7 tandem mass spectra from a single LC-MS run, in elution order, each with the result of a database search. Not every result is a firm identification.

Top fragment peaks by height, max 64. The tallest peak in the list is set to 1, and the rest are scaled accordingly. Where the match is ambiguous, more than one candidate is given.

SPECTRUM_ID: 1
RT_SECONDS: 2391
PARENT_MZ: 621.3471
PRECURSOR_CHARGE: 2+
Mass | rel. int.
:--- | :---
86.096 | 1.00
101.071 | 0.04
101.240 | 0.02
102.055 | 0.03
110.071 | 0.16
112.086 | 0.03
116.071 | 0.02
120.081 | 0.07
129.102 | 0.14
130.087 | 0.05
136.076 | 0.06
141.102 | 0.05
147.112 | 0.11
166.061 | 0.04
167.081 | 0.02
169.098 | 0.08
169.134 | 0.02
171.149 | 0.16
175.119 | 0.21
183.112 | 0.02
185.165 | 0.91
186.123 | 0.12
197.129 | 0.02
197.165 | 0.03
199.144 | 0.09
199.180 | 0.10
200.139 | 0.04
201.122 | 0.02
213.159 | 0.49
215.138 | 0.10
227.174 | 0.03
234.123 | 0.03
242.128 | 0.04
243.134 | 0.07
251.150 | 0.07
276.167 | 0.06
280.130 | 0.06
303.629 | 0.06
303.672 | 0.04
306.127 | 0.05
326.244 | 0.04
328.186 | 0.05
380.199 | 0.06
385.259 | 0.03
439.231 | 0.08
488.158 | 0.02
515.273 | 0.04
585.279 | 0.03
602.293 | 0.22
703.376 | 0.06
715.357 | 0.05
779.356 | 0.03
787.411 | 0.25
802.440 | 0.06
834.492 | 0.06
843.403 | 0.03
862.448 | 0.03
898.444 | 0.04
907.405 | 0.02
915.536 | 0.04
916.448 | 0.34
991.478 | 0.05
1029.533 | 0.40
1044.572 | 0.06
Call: VIIEK[Carbamidomethyl]YYTR
Reliability: tentative, 60%
Alternatives: VLIEK[Carbamidomethyl]YYTR (doubtful, 10%)
These differ only by I and L, which have the same mass.
Neutral mass: 1240.680 Da
Marked peaks, assuming the first: imm L/I at 86.096, a2 at 185.165, b2 at 213.159, y7 at 1029.533, y6 at 916.448, y5 at 787.411, y4 at 602.293, y1 at 175.119, int II-CO at 199.180, int IE-CO at 215.138, y3 at 439.231, int IE at 243.134, imm Y at 136.076, y2 at 276.167, b3 at 326.244, y6-H2O at 898.444, y7 2+ at 515.273, int II at 227.174, imm E at 102.055, imm R-NH3 at 112.086

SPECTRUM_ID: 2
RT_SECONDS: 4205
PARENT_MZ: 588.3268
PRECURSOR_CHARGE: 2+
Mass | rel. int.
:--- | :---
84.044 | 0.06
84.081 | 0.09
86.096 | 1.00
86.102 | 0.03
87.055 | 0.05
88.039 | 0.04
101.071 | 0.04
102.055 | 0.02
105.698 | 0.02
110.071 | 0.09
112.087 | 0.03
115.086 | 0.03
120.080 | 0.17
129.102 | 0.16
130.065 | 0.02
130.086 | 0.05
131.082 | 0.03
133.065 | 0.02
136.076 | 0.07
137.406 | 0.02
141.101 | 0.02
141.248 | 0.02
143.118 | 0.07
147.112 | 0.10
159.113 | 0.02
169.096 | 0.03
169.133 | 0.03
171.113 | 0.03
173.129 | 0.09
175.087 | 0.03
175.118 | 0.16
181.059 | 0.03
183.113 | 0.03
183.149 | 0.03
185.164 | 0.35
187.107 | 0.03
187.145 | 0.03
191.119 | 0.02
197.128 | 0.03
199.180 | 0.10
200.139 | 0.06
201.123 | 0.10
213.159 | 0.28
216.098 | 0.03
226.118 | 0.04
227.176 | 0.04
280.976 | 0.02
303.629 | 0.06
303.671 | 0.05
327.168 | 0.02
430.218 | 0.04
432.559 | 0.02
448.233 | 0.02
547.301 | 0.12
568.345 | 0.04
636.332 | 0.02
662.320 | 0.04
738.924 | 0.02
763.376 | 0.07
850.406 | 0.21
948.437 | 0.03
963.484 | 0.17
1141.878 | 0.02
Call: VLISTDVW[Oxidation]AR
Reliability: leaning, 75%
Neutral mass: 1174.639 Da
Marked peaks: imm L/I at 86.096, a2 at 185.164, b2 at 213.159, y7 at 850.406, y8 at 963.484, y1 at 175.118, y4 at 547.301, int IS at 201.123, int LI-CO at 199.180, int IS-CO at 173.129, y6 at 763.376, y5 at 662.320, imm D at 88.039, int LI at 227.176, y3-H2O at 430.218, int IS-H2O at 183.113, imm R-NH3 at 112.087, y3 at 448.233

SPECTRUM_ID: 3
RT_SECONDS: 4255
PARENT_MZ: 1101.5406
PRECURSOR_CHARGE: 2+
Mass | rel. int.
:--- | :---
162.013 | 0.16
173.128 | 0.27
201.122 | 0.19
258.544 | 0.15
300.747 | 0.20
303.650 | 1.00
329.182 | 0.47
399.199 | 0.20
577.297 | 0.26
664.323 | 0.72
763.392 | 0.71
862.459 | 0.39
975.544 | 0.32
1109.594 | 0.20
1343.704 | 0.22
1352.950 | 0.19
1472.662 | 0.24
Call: SLQYSNTGDM[Oxidation]ILVVSGSSQAK selected as M+1
Reliability: fairly confident, 90%
Bond coverage: 7 of 20; Neutral mass: 2201.067 Da (M+1 peak)
Marked peaks: y7 at 664.323, y8 at 763.392, b3 at 329.182, y9 at 862.459, y10 at 975.544, a2 at 173.128, y6 at 577.297, y14-CH4SO at 1343.704, b2 at 201.122

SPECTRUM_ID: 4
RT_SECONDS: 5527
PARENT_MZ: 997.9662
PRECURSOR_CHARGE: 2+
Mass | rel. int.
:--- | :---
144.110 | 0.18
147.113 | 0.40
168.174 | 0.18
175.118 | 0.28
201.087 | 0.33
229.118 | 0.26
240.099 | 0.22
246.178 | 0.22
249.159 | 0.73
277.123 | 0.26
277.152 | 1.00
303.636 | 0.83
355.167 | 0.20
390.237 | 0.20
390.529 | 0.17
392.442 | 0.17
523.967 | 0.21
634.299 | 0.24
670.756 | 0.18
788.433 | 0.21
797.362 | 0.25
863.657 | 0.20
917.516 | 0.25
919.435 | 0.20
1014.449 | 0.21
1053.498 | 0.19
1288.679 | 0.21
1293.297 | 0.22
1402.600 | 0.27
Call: YILMAFQNSEYGDDSIK selected as M+1
Reliability: fairly confident, 90%
Bond coverage: 6 of 16; Neutral mass: 1993.918 Da (M+1 peak)
Marked peaks: b2 at 277.152, a2 at 249.159, y1 at 147.113, y12 at 1402.600, y7 at 797.362, y6 at 634.299, b3 at 390.237

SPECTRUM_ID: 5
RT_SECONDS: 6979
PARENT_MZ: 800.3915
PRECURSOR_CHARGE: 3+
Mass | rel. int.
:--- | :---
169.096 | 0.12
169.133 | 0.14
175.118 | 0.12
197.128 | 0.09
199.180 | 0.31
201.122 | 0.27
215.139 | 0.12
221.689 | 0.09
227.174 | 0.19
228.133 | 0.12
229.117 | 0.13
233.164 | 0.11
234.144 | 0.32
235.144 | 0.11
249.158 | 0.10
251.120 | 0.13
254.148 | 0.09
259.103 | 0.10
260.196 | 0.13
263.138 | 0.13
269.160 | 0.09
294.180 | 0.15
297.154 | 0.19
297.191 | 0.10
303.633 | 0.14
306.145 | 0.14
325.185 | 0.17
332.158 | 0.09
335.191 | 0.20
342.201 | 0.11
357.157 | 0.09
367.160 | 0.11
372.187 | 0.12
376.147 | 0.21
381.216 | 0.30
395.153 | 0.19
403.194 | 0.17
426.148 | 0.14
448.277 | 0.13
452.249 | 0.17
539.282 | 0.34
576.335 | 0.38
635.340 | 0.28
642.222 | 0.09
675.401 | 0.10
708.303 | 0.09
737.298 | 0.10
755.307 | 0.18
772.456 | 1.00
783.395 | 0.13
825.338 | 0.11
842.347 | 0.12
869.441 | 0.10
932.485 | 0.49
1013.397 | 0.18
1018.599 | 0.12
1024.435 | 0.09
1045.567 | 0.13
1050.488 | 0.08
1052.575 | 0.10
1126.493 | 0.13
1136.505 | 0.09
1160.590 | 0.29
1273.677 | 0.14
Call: M[Oxidation]FMSELSGNIIDIC[Carbamidomethyl]PVGALTSK
Reliability: leaning, 65%
Alternatives: MFM[Oxidation]SELSGNIIDIC[Carbamidomethyl]PVGALTSK (doubtful, 30%)
These differ only in where the modification sits.
Neutral mass: 2398.153 Da
Marked peaks, assuming the first: y8 at 772.456, y9 at 932.485, y6 at 576.335, y2 at 234.144, y11 at 1160.590, y3 at 335.191, b6 at 755.307, b9 at 1013.397, int PVGA at 325.185, y12 at 1273.677, b3 at 426.148, y4 at 448.277, b10 at 1126.493, y10 at 1045.567, int VGA at 228.133, int LSGN at 372.187, b7 at 842.347, int IID at 342.201, b6-H2O at 737.298, int SGN at 259.103, y7 at 675.401, b5 at 642.222, int PVG at 254.148, int C[Carbamidomethyl]PV at 357.157

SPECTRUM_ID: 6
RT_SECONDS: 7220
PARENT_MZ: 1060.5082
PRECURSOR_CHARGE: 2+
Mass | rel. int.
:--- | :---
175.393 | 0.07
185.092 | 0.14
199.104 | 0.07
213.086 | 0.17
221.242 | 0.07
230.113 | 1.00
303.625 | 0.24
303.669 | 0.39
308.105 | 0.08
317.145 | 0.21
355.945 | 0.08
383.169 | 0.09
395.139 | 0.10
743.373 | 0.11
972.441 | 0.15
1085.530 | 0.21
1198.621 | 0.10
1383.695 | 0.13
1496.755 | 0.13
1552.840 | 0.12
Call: HLYTLDGGDIINALC[Carbamidomethyl]FSPN
Reliability: fairly confident, 90%
Bond coverage: 8 of 18; Neutral mass: 2119.002 Da; Termini: one end was not made by the enzyme
Marked peaks: y2 at 230.113, y3 at 317.145, b10 at 1085.530, y2-NH3 at 213.086, b9 at 972.441, int SP at 185.092, b13 at 1383.695, b14 at 1496.755, b6 at 743.373, b11 at 1198.621, int C[Carbamidomethyl]FS at 395.139, int C[Carbamidomethyl]F at 308.105

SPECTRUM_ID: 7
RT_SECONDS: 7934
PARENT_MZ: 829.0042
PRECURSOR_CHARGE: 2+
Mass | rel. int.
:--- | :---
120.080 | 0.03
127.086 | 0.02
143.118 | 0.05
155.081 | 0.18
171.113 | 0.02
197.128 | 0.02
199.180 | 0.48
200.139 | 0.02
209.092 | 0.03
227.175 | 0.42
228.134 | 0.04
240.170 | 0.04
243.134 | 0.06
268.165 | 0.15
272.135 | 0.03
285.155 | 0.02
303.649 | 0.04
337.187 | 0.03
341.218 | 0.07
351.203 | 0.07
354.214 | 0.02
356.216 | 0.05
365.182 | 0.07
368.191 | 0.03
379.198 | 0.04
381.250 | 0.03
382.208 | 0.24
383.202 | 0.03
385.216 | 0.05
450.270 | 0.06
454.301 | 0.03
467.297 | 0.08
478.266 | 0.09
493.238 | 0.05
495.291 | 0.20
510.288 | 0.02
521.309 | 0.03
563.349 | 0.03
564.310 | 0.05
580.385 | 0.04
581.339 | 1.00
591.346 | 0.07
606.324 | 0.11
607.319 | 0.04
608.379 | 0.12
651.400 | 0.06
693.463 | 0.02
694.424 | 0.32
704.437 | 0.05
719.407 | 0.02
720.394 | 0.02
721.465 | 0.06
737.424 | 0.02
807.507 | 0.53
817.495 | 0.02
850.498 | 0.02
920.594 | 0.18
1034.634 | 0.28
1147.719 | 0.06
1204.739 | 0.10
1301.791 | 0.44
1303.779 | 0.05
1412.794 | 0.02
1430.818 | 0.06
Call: ILEPGLNILIPVLD[Dehydrated]R
Reliability: fairly confident, 85%
Bond coverage: 11 of 14; Neutral mass: 1655.994 Da
Marked peaks: y5 at 581.339, y7 at 807.507, a2 at 199.180, y12 at 1301.791, b2 at 227.175, y6 at 694.424, y9 at 1034.634, int PGLN at 382.208, int PGLNI at 495.291, y8 at 920.594, int PG at 155.081, int PGL at 268.165, int PGLNIL at 608.379, y11 at 1204.739, int LNI at 341.218, y10 at 1147.719, y12 2+ at 651.400, int LE at 243.134, y3 at 385.216, int GL-CO at 143.118, b3 at 356.216, y5-NH3 at 564.310, int LN at 228.134, y2 at 272.135, y3-NH3 at 368.191, int LNIL at 454.301, b7 at 737.424, b7-H2O at 719.407, int GLN at 285.155, int PV at 197.128, int LN-CO at 200.139, b5 at 510.288, int PG-CO at 127.086, b8 at 850.498, int GL at 171.113, b7-NH3 at 720.394

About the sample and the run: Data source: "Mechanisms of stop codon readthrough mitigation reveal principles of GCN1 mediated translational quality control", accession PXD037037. Species listed for the study: Caenorhabditis elegans and Homo sapiens. Digestion protease: trypsin. Instrument = Q Exactive HF; fragmentation = HCD.